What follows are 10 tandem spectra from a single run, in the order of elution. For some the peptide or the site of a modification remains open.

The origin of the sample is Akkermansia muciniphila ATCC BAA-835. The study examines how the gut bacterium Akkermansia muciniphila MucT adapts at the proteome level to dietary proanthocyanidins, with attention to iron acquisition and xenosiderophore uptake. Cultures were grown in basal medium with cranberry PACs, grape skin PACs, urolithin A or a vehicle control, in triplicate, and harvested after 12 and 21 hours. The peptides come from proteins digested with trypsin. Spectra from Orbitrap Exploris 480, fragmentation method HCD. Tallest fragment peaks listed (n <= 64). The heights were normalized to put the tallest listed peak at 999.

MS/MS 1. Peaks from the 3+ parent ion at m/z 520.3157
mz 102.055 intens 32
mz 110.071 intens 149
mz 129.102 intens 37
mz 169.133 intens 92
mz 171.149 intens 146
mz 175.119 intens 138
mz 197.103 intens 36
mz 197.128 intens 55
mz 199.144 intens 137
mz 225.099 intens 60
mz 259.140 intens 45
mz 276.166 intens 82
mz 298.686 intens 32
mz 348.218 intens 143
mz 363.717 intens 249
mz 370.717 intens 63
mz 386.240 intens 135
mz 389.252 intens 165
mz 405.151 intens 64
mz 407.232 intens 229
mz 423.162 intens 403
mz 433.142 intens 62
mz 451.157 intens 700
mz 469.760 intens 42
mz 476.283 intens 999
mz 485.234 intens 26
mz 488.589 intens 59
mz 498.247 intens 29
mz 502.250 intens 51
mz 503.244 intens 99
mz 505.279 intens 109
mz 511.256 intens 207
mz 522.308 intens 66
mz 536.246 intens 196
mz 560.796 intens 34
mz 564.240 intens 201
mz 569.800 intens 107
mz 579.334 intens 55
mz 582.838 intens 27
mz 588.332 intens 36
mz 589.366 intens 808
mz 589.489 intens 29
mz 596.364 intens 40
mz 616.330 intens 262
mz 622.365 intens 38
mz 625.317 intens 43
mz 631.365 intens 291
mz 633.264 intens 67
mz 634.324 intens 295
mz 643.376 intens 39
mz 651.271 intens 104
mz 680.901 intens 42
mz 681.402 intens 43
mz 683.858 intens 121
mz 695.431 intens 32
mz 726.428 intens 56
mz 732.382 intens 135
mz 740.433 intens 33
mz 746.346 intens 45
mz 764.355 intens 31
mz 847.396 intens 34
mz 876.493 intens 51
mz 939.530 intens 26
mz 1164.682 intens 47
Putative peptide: VVVPPKGAAPSAVPAAK (90%)
Fragment ions:
  631.365 y14²⁺
  171.149 a2
  199.144 b2
  386.240 y4
  370.717 y8²⁺
  1164.682 y13
  681.402 y15²⁺ isotope
  680.901 y15²⁺
  643.376 y7
  622.365 y14-H2O²⁺
  129.102 y1-H2O
  740.433 y8
  582.838 y13²⁺
  939.530 y11
Apparently also in the isolation window: KSSAEIPVEEAQDVPARPR [z=4] - y1 175.119, b5 503.244, y5 596.364, b6 616.330, y6 695.431

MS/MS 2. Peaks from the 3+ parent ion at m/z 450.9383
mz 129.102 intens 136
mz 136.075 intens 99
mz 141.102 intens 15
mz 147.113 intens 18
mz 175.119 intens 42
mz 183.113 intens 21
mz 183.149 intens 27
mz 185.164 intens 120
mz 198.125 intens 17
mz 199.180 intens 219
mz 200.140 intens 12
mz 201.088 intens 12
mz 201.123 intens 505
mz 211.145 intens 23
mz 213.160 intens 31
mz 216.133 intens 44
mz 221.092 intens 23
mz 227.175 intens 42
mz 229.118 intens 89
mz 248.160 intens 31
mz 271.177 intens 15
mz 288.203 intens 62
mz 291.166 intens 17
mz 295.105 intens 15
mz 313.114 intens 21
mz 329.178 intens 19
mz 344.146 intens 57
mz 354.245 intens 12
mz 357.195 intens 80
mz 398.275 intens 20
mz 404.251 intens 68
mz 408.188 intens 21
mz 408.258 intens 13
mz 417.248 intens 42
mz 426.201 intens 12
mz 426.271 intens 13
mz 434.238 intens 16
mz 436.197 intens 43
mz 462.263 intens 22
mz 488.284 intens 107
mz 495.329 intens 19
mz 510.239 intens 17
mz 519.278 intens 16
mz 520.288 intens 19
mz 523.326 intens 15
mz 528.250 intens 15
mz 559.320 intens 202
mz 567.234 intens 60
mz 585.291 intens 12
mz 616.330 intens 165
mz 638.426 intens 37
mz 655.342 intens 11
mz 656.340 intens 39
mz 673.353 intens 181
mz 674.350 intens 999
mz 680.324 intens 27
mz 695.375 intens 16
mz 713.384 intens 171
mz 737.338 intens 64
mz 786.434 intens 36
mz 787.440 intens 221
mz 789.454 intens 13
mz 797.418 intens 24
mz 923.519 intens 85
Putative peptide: LVSKPLPPDLGSK (99%)
Fragment ions:
  713.384 y7
  616.330 y6
  129.102 y1-H2O
  185.164 a2
  923.519 y9
  357.195 y7²⁺
  404.251 y4
  216.133 y2-H2O
  638.426 b6
  213.160 b2
  462.263 y9²⁺
  147.113 y1
  291.166 y3
  519.278 y5
  695.375 y7-H2O
  408.258 b8-NH3²⁺

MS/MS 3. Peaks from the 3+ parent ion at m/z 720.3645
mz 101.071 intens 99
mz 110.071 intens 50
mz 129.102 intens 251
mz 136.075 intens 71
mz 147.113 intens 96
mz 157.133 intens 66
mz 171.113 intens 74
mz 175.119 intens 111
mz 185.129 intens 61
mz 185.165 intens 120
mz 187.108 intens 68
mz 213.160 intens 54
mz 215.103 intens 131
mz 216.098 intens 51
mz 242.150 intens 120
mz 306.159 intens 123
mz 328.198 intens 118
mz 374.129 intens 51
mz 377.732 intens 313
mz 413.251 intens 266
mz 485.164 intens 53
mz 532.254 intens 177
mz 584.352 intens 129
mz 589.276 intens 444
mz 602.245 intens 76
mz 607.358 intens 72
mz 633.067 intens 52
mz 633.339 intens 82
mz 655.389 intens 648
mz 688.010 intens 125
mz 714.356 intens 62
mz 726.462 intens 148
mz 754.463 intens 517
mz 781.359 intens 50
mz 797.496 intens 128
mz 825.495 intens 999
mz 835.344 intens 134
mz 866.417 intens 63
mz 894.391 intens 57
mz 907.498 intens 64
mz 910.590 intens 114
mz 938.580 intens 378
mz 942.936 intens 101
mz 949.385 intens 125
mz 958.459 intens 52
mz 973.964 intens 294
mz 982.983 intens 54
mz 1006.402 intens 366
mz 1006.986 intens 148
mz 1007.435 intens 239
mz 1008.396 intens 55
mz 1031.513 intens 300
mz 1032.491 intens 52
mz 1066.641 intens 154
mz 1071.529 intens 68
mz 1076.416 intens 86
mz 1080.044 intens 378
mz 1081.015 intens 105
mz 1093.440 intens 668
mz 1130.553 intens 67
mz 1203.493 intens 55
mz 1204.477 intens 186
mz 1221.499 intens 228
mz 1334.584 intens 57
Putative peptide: RLVSGAAVALQSGNDMGPEMR (99%)
Fragment ions:
  825.495 b9
  1093.440 y10
  655.389 b7
  754.463 b8
  589.276 y5
  938.580 b10
  1080.044 p²⁺
  1006.402 y9
  377.732 b8²⁺
  413.251 b9²⁺
  1221.499 y11
  1204.477 y11-NH3
  532.254 y4
  1066.641 b11
  726.462 a8
  835.344 y7
  584.352 b6
  797.496 a9
  949.385 y8
  306.159 y2
  242.150 int. LQ
  185.165 int. LV-CO
  328.198 b7²⁺
  175.119 y1
  101.071 Imm-Q
  1076.416 y10-NH3
  602.245 y11-H2O²⁺
  171.113 int. AV
  187.108 int. VS
  157.133 int. AL-CO
  714.356 p-H2O³⁺
  185.129 int. AL
  1334.584 y12
  1203.493 y11-H2O
  213.160 int. LV
  216.098 int. QS
  374.129 int. SGND

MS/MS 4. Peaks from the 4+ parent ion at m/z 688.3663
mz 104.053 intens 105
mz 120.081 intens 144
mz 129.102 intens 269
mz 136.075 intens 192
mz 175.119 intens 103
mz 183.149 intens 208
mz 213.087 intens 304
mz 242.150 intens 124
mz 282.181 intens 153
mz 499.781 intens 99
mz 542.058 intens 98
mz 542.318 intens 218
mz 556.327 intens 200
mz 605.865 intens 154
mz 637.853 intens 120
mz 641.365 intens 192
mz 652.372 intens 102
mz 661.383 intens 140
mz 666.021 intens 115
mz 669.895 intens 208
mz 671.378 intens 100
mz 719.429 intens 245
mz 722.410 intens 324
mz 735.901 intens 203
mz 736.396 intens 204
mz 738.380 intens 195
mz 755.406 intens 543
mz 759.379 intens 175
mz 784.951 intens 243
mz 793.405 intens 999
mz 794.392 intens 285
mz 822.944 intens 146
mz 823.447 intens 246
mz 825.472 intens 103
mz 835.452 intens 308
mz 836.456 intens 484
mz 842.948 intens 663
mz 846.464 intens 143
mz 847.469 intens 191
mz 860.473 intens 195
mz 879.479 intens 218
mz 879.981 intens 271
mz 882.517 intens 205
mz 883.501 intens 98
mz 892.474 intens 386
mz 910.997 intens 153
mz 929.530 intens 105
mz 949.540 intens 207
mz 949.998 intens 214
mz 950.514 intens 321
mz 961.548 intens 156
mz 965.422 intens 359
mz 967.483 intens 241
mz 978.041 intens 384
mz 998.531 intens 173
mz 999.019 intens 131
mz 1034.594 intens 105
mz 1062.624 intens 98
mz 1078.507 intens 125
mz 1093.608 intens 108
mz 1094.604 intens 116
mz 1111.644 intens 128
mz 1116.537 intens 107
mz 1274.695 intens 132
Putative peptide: RILEENPDVVDEEELRSLLQPTR (90%)
Fragment ions:
  793.405 y13²⁺
  842.948 y14²⁺
  755.406 b6
  892.474 y15²⁺
  967.483 b8
  949.998 y16²⁺
  736.396 y12²⁺ isotope
  735.901 y12²⁺
  738.380 b6-NH3
  641.365 b5
  998.531 y17²⁺
  666.021 y17³⁺
  175.119 y1
  671.378 y11²⁺

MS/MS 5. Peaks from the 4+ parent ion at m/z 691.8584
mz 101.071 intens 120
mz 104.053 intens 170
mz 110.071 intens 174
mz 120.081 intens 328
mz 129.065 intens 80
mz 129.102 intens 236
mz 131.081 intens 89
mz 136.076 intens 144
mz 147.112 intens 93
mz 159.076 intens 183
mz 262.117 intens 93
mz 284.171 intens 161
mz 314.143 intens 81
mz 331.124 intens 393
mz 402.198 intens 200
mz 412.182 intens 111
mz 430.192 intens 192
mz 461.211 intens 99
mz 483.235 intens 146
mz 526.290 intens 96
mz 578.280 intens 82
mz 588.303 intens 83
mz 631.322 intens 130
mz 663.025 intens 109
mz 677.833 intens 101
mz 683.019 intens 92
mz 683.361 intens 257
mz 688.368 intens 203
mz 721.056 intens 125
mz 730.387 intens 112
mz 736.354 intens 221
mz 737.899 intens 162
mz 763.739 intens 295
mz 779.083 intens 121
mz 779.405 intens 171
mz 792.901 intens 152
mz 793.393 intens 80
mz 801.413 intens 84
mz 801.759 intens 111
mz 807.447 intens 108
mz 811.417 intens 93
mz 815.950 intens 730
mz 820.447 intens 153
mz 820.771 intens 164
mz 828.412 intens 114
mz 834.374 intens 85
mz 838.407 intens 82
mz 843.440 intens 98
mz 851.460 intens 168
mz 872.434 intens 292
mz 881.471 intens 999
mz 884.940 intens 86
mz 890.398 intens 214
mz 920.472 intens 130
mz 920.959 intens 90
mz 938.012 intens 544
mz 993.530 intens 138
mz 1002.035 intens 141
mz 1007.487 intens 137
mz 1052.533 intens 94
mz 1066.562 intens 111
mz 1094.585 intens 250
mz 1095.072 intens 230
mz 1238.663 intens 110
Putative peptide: TGGDVFGGAQIMGVVHGLEKDAVLEHK (99%)
Fragment ions:
  881.471 y16²⁺
  815.950 y15²⁺
  938.012 y17²⁺
  331.124 b4
  120.081 Imm-F
  1094.585 y21²⁺
  129.102 y1-H2O
  890.398 b10
  688.368 y12²⁺
  402.198 a5
  430.192 b5
  159.076 b2
  110.071 Imm-H
  104.053 Imm-M
  737.899 y13²⁺
  284.171 y2
  1002.035 y18²⁺
  993.530 y18-NH3²⁺
  779.083 y22³⁺
  101.071 Imm-Q
  412.182 b5-H2O
  1238.663 y11
  807.447 y15-NH3²⁺
  526.290 y4
  147.112 y1
  262.117 int. FGG
  811.417 y7
  131.081 a2
  314.143 int. GGAQ
  129.065 int. GA

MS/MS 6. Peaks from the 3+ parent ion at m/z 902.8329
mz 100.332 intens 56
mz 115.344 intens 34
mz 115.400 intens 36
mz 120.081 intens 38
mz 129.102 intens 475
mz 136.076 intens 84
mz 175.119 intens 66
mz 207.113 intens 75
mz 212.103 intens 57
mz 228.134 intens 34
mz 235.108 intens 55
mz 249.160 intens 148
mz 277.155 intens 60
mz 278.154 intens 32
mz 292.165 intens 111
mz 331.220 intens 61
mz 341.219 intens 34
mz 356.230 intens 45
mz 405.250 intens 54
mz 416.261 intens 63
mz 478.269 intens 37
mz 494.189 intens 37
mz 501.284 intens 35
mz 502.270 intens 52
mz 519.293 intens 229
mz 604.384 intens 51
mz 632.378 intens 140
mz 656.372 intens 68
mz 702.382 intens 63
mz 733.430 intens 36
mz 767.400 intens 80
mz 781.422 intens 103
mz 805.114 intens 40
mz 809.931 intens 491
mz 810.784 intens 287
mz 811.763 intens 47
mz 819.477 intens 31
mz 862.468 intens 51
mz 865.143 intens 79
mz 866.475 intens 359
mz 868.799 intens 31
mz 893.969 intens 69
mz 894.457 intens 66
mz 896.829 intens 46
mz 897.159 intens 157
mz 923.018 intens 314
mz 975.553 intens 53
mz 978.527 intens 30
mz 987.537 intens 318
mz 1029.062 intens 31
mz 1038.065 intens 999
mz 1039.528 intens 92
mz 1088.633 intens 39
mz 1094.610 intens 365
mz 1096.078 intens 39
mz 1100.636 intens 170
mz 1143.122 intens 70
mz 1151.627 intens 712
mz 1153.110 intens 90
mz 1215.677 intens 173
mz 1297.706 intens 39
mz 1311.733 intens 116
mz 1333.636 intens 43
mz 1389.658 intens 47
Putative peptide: IYKNITELIGGTPLLELTNYERR (99%)
Fragment ions:
  1038.065 y18²⁺
  1151.627 y20²⁺
  809.931 y14²⁺
  1094.610 y19²⁺
  866.475 y15²⁺
  987.537 y17²⁺
  923.018 y16²⁺
  810.784 y21³⁺
  519.293 b4
  1215.677 y21²⁺
  897.159 p-NH3³⁺
  249.160 a2
  632.378 b5
  292.165 int. YK
  781.422 y13²⁺
  136.076 Imm-Y
  865.143 y22³⁺
  1143.122 y20-NH3²⁺
  175.119 y1
  702.382 y11²⁺
  331.220 y2
  277.155 b2
  405.250 b3
  975.553 b8
  502.270 b4-NH3
  604.384 a5
  862.468 b7
  896.829 p-H2O³⁺
  356.230 int. KNI
  1088.633 b9
  733.430 b6
  501.284 b4-H2O
  228.134 int. NI
  341.219 int. LIGG
  1029.062 y18-H2O²⁺
  978.527 y17-H2O²⁺

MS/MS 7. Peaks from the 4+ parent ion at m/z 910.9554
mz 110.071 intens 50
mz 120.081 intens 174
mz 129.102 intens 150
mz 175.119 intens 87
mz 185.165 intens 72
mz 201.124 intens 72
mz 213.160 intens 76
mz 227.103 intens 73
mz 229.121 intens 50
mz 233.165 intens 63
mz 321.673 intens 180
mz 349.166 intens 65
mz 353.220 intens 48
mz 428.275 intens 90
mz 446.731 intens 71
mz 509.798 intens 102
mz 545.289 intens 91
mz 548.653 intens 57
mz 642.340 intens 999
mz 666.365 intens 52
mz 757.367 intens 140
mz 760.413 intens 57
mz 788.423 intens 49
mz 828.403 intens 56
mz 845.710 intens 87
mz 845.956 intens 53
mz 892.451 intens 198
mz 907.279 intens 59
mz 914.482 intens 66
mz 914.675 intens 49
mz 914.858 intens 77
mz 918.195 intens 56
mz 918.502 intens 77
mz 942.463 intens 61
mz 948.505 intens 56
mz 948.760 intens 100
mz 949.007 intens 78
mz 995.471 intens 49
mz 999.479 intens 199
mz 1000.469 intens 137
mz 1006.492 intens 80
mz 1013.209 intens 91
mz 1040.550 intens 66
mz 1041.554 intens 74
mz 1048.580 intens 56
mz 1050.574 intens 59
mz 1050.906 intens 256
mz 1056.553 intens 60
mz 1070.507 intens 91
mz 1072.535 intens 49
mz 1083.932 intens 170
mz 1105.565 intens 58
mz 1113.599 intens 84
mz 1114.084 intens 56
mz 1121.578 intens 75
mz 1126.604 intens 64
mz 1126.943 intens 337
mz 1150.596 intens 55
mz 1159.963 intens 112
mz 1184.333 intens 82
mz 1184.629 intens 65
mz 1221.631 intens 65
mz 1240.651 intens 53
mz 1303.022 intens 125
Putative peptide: TFDQVAITVADPDTIRSWSFGEVVNPETINYR (60%) / anything else (40%)
Fragment ions:
  892.451 y7
  120.081 Imm-F
  175.119 y1
  1006.492 y8
  446.731 y7²⁺
  1105.565 y9
  666.365 y5

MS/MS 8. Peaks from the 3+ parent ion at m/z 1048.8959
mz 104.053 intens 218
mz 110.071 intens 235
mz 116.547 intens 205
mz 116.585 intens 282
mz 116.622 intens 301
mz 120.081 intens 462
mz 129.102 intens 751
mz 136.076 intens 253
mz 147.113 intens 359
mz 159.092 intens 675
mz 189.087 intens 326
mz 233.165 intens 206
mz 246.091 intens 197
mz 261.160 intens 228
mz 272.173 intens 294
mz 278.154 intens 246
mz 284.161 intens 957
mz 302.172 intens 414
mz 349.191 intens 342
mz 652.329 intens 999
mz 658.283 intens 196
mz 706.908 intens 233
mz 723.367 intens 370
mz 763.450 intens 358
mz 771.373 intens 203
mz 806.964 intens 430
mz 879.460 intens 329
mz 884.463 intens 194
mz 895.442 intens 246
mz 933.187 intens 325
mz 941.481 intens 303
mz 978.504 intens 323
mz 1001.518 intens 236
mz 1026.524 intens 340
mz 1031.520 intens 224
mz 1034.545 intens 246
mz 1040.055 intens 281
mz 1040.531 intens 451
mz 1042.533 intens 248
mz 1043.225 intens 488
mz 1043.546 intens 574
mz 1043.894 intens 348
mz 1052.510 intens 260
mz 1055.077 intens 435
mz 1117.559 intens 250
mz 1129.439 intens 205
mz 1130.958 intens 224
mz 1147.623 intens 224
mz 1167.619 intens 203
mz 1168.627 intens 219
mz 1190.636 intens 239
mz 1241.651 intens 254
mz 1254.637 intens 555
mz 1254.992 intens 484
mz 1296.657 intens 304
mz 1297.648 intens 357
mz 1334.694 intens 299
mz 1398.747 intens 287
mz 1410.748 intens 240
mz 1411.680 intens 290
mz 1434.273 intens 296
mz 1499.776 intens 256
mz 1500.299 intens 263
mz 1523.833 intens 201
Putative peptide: MTDRRIVITGIGVISPLGNDLASTWEAMK (90%)
Fragment ions:
  129.102 y1-H2O
  159.092 Imm-W
  1043.225 p-NH3³⁺
  1055.077 b20²⁺
  806.964 b15²⁺
  147.113 y1
  763.450 b14²⁺
  349.191 y3
  933.187 y26³⁺
  1434.273 b27²⁺
  1398.747 b26²⁺
  1499.776 b28²⁺
  278.154 y2
  1001.518 y19²⁺
  706.908 b13²⁺
  104.053 Imm-M

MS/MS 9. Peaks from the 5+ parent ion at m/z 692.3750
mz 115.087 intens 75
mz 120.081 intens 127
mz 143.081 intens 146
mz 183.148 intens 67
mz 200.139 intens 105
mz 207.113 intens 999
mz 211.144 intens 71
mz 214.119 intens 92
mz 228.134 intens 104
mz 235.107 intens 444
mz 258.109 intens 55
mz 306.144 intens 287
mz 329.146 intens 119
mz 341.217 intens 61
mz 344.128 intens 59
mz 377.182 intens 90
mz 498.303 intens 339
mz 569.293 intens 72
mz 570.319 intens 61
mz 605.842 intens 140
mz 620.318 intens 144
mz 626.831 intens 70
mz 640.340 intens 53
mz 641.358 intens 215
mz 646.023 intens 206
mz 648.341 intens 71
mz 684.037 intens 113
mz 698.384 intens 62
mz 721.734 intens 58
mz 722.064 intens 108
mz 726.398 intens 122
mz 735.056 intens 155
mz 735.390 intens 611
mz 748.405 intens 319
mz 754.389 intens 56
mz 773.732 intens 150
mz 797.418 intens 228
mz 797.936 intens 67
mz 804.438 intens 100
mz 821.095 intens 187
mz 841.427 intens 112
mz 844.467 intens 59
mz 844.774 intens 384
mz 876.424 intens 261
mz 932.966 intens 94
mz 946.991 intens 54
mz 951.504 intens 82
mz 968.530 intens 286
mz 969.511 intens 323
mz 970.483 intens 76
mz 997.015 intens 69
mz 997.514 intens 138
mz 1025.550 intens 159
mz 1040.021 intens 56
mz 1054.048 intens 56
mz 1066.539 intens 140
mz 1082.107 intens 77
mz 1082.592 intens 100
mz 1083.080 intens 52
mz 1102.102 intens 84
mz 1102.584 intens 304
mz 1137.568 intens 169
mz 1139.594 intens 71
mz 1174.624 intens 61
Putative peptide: RLDIPMDQVNLLNPDFLSKFTSETGKILPR (60%) / anything else (40%)
Fragment ions:
  498.303 b4
  968.530 y17²⁺
  646.023 y17³⁺
  1025.550 y18²⁺
  120.081 Imm-F
  726.398 b6
  684.037 y18³⁺
  841.427 b7
  722.064 y19³⁺ isotope
  932.966 b16-NH3²⁺
  1082.107 y19²⁺
  648.341 b11²⁺
  721.734 y19³⁺
Apparently also in the isolation window: SFAAADPLTDKIGQNVADFLAADMKR [z=4] - b2 235.107, b3 306.144, b4 377.182, y5 620.318, y7 804.438, y8 951.504, y9 1066.539, y10 1137.568

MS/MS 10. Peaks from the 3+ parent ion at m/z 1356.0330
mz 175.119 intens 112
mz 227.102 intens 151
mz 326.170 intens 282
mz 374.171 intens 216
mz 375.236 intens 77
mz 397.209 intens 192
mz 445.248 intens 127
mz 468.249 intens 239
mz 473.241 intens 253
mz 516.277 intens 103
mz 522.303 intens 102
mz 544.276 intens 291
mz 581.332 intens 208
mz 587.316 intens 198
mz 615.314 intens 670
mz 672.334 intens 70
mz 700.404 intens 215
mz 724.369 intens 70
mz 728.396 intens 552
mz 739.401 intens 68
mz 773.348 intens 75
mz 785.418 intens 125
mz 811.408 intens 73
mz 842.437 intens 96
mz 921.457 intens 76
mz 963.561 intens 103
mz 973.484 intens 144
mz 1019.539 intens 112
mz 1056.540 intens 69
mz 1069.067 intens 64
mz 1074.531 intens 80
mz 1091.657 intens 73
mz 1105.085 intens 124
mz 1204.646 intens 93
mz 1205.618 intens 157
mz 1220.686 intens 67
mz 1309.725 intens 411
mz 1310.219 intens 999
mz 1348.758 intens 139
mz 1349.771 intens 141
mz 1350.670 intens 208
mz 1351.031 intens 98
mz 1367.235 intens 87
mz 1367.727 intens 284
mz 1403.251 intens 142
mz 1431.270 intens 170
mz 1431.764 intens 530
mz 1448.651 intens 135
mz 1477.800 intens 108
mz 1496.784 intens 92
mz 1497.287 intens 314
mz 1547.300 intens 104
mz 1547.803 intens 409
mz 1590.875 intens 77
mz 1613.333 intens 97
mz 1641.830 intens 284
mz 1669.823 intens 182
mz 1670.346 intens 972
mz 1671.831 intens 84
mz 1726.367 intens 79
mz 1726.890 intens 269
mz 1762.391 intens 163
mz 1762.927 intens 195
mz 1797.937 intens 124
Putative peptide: FPEVAAIGGMTMGADPISLAVGMTSALEGAEKTLQVFTVR (98%)
Fragment ions:
  1310.219 y25²⁺ isotope
  615.314 b6
  728.396 b7
  1431.764 y28²⁺ isotope
  1309.725 y25²⁺
  1497.287 y29²⁺ isotope
  544.276 b5
  326.170 int. PEV
  473.241 b4
  468.249 int. PEVAA
  374.171 b3
  700.404 a7
  581.332 int. PEVAAI
  587.316 a6
  397.209 int. PEVA
  1669.823 y33²⁺
  1431.270 y28²⁺
  973.484 b10
  1349.771 y12 isotope
  1348.758 y12
  1448.651 b15
  785.418 b8
  175.119 y1
  1019.539 y19²⁺
  1477.800 y13
  1547.300 y30²⁺
  963.561 y8
  522.303 y4
  842.437 b9
  1204.646 y23²⁺
  1496.784 y29²⁺
  1367.235 y26²⁺
  1074.531 b11
  1726.367 y34²⁺
  1590.875 y14
  375.236 y3
  1091.657 y9
  739.401 y13²⁺
  1220.686 y10
  1069.067 y20²⁺